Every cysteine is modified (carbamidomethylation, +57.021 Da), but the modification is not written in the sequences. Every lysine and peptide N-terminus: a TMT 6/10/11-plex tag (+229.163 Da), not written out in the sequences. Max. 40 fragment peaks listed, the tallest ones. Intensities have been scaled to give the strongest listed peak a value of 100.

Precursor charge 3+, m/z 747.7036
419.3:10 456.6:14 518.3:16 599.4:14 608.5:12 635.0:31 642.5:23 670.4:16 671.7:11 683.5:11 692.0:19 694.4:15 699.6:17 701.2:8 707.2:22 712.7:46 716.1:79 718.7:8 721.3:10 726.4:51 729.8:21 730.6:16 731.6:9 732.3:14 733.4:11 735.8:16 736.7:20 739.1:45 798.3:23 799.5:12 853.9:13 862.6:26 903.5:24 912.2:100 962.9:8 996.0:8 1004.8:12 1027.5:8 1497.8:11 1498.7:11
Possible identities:
- QLQAQIDNQNDPEVGQQS, probability 90%
Modified residues: only the fixed ones
Chemical formula: C89[13C]4H150N27[15N]O36
Calculated monoisotopic mass: 2240.0872 Da
Mass error: +0.8 ppm
Cleavages seen: 8 of 17
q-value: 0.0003
Protein: G-protein coupled receptor-associated sorting protein 2 (GPRASP2, Q96D09)
Location: 821-838
Observed mass: 2240.089 Da
Fragment assignments: y4 at 419.3 | y5 at 518.3 | b3 at 599.4 | b9 2+ at 635.0 | a4 at 642.5 | b4 at 670.4 | b10 2+ at 692.0 | y7-H2O at 726.4 | b5 or b12 2+ at 798.3 | b13 2+ at 862.6 | b14 2+ at 912.2 | b16 2+ at 1004.8 | b11 at 1497.8 | b11 13C at 1498.7

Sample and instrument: The specimen is from Homo sapiens. Conditions of this sample: run type: fraction series; material: hiPSC-derived pancreatic endocrine cells and adult pancreatic islets (mixed in TMT pool); extract: basic pH reversed-phase peptide fraction. Proteins were subjected to digestion with trypsin. The instrument was Orbitrap Fusion, and the fragmentation method was CID. Expect fragment mass errors of up to 0.5 m/z.